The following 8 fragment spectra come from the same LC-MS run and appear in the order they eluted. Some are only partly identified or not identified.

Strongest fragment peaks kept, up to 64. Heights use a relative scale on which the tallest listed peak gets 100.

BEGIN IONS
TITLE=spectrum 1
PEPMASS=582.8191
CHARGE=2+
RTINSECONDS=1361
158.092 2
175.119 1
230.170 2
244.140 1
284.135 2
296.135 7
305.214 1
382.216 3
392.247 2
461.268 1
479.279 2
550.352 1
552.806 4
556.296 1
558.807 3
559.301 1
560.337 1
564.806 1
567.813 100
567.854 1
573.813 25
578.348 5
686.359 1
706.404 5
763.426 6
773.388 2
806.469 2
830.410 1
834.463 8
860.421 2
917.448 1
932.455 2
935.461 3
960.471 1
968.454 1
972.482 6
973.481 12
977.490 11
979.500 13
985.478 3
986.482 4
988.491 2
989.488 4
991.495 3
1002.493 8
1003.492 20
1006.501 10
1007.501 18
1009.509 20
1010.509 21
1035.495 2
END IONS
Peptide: [TMTpro]-SSVQGASS[Dehydrated]R 75%; else [TMTpro]-SSVQGAS[Dehydrated]SR 10%
Protein's organism: Homo sapiens
Fragment ions under the best match: 158.092 [y_1-NH3], 175.119 [y_1], 244.140 [y_2], 305.214 [cleaved tag], 392.247 [b_1], 461.268 [b_2-H2O], 479.279 [b_2], 550.352 [a_3], 560.337 [b_3-H2O], 573.813 [precursor-H2O^2], 578.348 [b_3], 686.359 [y_7], 706.404 [b_4], 763.426 [b_5], 773.388 [y_8], 806.469 [a_6], 834.463 [b_6], 973.481 [b_8-NH3]

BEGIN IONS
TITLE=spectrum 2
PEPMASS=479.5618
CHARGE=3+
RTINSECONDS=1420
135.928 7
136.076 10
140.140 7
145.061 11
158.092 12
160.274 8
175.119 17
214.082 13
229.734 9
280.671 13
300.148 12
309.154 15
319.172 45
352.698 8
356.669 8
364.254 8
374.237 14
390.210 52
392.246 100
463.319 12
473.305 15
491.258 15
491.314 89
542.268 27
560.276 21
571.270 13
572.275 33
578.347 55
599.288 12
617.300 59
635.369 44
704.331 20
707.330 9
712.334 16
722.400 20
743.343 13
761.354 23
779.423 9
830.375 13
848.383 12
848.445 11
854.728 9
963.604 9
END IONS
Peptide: [TMTpro]-SVSGSGS[Phospho]TAGSR 98%
Precursor error: +0.5 ppm; Protein's organism: Homo sapiens; Stretches of unproven order: G10-S11
Fragment ions: 145.061 [internal SG], 158.092 [y_1-NH3], 175.119 [y_1], 309.154 [y_7-H3PO4^2], 319.172 [y_3], 364.254 [a_1], 390.210 [y_4], 392.246 [b_1], 463.319 [a_2], 473.305 [b_2-H2O], 491.258 [y_5], 491.314 [b_2], 560.276 [y_6-H3PO4], 578.347 [b_3], 617.300 [y_7-H3PO4], 635.369 [b_4], 704.331 [y_8-H3PO4], 722.400 [b_5], 761.354 [y_9-H3PO4], 779.423 [b_6], 848.383 [y_10-H3PO4], 848.445 [b_7-H3PO4]

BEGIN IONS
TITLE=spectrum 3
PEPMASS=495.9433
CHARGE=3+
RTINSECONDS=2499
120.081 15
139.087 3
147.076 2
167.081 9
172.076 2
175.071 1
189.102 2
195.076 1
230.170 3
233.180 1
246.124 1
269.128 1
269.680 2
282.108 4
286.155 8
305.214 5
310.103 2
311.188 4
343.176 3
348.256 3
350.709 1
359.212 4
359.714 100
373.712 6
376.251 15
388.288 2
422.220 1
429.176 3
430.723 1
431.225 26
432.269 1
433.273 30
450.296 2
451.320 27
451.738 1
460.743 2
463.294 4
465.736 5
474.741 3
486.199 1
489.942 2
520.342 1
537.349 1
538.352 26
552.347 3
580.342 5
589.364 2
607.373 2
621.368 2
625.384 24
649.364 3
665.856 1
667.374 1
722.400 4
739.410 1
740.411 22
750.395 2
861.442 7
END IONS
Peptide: [TMTpro]-AGFS[Dehydrated]PDSSK[TMTpro] 55%; else [TMTpro]-AGFSPD[Dehydrated]SSK[TMTpro] 15%
Fragment ions under the best match: 120.081 [imm(F)], 139.087 [internal S[Dehydrated]P-CO], 147.076 [internal SS-CO], 167.081 [internal S[Dehydrated]P], 175.071 [internal SS], 269.680 [y_2^2], 282.108 [internal S[Dehydrated]PD], 305.214 [cleaved tag], 348.256 [a_1], 376.251 [b_1], 429.176 [internal FS[Dehydrated]PD], 433.273 [b_2], 451.320 [y_1], 489.942 [precursor-H2O^3], 520.342 [y_2-H2O], 538.352 [y_2], 552.347 [a_3], 580.342 [b_3], 607.373 [y_3-H2O], 621.368 [a_4], 625.384 [y_3], 649.364 [b_4], 722.400 [y_4-H2O], 740.411 [y_4], 861.442 [b_6]

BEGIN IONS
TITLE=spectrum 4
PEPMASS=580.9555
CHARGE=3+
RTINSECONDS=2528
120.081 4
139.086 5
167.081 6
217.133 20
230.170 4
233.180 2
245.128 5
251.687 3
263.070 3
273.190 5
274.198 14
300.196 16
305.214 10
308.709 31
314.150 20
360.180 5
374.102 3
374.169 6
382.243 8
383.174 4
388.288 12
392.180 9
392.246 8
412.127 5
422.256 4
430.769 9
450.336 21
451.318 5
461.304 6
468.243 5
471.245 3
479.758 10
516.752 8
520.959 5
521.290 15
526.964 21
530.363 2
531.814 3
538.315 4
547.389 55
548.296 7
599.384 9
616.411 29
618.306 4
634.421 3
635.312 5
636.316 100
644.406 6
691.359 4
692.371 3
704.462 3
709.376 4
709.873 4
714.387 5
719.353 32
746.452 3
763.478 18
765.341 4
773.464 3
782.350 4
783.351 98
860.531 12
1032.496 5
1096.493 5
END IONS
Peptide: [TMTpro]-SEDM[Oxidation]DFENK[TMTpro] via the M+2 peak 95%
Protein's organism: Homo sapiens; Stretches of unproven order: D5-N8
Fragment ions: 120.081 [imm(F)], 305.214 [cleaved tag], 392.246 [b_1], 451.318 [y_1], 521.290 [b_2], 618.306 [b_3-H2O], 636.316 [b_3], 719.353 [b_4-CH4SO], 765.341 [b_4-H2O], 783.351 [b_4]

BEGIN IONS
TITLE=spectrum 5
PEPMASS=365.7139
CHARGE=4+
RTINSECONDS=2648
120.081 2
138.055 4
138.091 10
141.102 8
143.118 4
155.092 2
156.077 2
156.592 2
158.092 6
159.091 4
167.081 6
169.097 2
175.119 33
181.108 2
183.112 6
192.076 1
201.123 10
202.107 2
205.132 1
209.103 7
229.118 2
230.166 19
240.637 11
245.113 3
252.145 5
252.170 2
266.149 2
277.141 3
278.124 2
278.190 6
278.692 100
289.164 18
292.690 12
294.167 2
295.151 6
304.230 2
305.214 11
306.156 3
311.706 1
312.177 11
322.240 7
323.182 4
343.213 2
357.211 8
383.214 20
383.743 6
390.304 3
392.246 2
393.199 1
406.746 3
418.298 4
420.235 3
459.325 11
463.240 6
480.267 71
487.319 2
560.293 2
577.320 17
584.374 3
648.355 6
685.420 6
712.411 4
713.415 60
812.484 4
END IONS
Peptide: [TMTpro]-LS[Dehydrated]PEVAPPAHR 90%
Precursor error: -0.2 ppm; Protein's organism: Homo sapiens; Stretches of unproven order: none
Fragment ions: 141.102 [internal AP-CO], 156.592 [y_2^2], 158.092 [y_1-NH3], 167.081 [internal S[Dehydrated]P], 169.097 [internal AP], 175.119 [y_1], 181.108 [internal AH-CO], 201.123 [internal EV-CO], 209.103 [internal AH], 229.118 [internal EV], 240.637 [y_4^2], 266.149 [internal APP], 289.164 [y_5^2], 294.167 [y_2-H2O], 295.151 [y_2-NH3], 305.214 [cleaved tag], 306.156 [internal PAH], 312.177 [y_2], 383.214 [y_3], 390.304 [a_1], 418.298 [b_1], 459.325 [a_2], 463.240 [y_4-NH3], 480.267 [y_4], 487.319 [b_2], 560.293 [y_5-NH3], 577.320 [y_5], 584.374 [b_3], 648.355 [y_6], 685.420 [a_4], 713.415 [b_4], 812.484 [b_5]

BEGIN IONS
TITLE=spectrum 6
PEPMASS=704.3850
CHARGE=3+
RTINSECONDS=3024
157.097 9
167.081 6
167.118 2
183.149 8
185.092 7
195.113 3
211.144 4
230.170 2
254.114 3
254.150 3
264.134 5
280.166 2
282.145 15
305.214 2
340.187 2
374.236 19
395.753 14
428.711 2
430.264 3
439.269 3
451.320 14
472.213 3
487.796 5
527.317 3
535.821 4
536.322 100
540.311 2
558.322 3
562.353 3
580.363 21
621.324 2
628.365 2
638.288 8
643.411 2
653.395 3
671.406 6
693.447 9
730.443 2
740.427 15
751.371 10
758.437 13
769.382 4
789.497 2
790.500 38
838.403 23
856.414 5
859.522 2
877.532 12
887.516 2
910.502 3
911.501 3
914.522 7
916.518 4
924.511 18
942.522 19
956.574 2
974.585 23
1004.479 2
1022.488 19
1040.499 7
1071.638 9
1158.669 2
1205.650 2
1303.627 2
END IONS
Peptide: [TMTpro]-S[Phospho]PSLSPSPPSPLEK[TMTpro] 90%
Precursor error: +5.8 ppm; Protein's organism: Homo sapiens; Stretches of unproven order: P2-L4
Fragment ions: 157.097 [internal PS-CO], 167.081 [internal PS-H2O], 167.118 [internal PP-CO], 183.149 [internal PL-CO], 185.092 [internal PS], 195.113 [internal PP], 211.144 [internal PL], 264.134 [internal PSP-H2O], 282.145 [internal PSP], 305.214 [cleaved tag], 340.187 [internal PLE], 395.753 [y_4^2], 430.264 [y_5-H2O^2], 439.269 [y_5^2], 451.320 [y_1], 472.213 [b_1], 487.796 [y_6^2], 527.317 [y_7-H2O^2], 536.322 [y_7^2], 558.322 [b_3-H3PO4], 562.353 [y_2-H2O], 580.363 [y_2], 621.324 [internal PPSPLE], 628.365 [y_9^2], 638.288 [b_3-H2O], 671.406 [b_4-H3PO4], 693.447 [y_3], 751.371 [b_4-H2O], 758.437 [b_5-H3PO4], 769.382 [b_4], 790.500 [y_4], 838.403 [b_5-H2O], 856.414 [b_5], 859.522 [y_5-H2O], 877.532 [y_5], 942.522 [b_7-H3PO4], 956.574 [y_6-H2O], 974.585 [y_6], 1022.488 [b_7-H2O], 1040.499 [b_7], 1071.638 [y_7], 1158.669 [y_8], 1303.627 [b_10-H2O]

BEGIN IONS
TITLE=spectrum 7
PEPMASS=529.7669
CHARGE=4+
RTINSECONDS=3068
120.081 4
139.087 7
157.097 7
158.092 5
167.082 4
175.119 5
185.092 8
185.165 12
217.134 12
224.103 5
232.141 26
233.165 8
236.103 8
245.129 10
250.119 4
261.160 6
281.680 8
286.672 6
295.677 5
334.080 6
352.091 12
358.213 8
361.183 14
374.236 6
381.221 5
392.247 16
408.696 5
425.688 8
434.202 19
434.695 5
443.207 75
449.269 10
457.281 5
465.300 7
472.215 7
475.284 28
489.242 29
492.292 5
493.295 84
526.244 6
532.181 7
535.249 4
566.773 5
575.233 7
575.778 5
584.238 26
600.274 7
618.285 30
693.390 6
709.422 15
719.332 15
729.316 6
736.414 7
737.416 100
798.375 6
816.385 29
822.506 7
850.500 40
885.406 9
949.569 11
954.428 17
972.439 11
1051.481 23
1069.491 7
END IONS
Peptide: [TMTpro]-STPFIVPSS[Phospho]PTEQEGR 90%
Precursor error: +8.3 ppm; Protein's organism: Homo sapiens; Stretches of unproven order: P3-F4, P7-S9
Fragment ions: 120.081 [imm(F)], 157.097 [internal PS-CO], 158.092 [y_1-NH3], 167.082 [internal PS-H2O], 175.119 [y_1], 185.092 [internal PS], 217.134 [internal PF-CO], 232.141 [y_2], 233.165 [internal FI-CO], 245.129 [internal PF], 261.160 [internal FI], 334.080 [internal PSS[Phospho]-H2O], 352.091 [internal PSS[Phospho]], 358.213 [internal PFI], 361.183 [y_3], 392.247 [b_1], 408.696 [y_7^2], 443.207 [y_8-H3PO4^2], 457.281 [internal PFIV], 465.300 [a_2], 472.215 [y_4-NH3], 475.284 [b_2-H2O], 489.242 [y_4], 493.295 [b_2], 535.249 [y_10-H3PO4^2], 575.233 [y_10-H2O^2], 584.238 [y_10^2], 600.274 [y_5-H2O], 618.285 [y_5], 709.422 [a_4], 719.332 [y_6], 737.416 [b_4], 798.375 [y_7-H2O], 816.385 [y_7], 822.506 [a_5], 850.500 [b_5], 885.406 [y_8-H3PO4], 949.569 [b_6], 972.439 [y_9-H3PO4], 1069.491 [y_10-H3PO4]

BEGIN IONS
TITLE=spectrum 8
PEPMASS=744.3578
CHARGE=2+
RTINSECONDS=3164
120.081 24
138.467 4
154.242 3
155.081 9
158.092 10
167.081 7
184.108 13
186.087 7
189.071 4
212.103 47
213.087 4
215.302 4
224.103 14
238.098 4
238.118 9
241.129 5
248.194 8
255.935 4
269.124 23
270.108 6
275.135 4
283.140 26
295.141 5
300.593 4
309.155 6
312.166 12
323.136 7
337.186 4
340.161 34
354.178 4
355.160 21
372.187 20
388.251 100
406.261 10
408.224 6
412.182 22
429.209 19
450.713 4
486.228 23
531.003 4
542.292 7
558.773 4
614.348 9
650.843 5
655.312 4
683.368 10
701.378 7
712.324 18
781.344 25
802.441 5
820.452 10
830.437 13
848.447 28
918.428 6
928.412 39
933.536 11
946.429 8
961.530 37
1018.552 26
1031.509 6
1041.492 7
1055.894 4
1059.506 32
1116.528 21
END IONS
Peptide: [TMTpro]-T[Phospho]PESFLGPNAA 99%
Precursor error: -1.3 ppm; Stretches of unproven order: P2-E3, S4-F5, N9-A11
Fragment ions: 120.081 [imm(F)], 155.081 [internal GP], 158.092 [internal NA-CO], 184.108 [internal PN-CO], 186.087 [internal NA], 212.103 [internal PN], 269.124 [internal GPN], 275.135 [y_3], 283.140 [internal PNA], 340.161 [internal GPNA], 354.178 [y_4-H2O], 355.160 [y_4-NH3], 372.187 [y_4], 412.182 [y_5-NH3], 429.209 [y_5], 486.228 [b_1], 542.292 [y_6], 614.348 [b_3-H3PO4], 701.378 [b_4-H3PO4], 712.324 [b_3], 781.344 [b_4-H2O], 848.447 [b_5-H3PO4], 918.428 [a_5], 928.412 [b_5-H2O], 946.429 [b_5], 961.530 [b_6-H3PO4], 1018.552 [b_7-H3PO4], 1031.509 [a_6], 1041.492 [b_6-H2O], 1059.506 [b_6], 1116.528 [b_7]

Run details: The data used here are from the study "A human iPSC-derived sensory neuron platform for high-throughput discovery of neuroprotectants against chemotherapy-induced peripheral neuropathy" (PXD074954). The sample originates from Homo sapiens. The sample: run type: fraction series; extract: Fe-NTA phosphopeptide enrichment; fraction: 22. Digestion of the proteins employed trypsin. The instrument was Orbitrap Ascend, and the fragmentation method was HCD.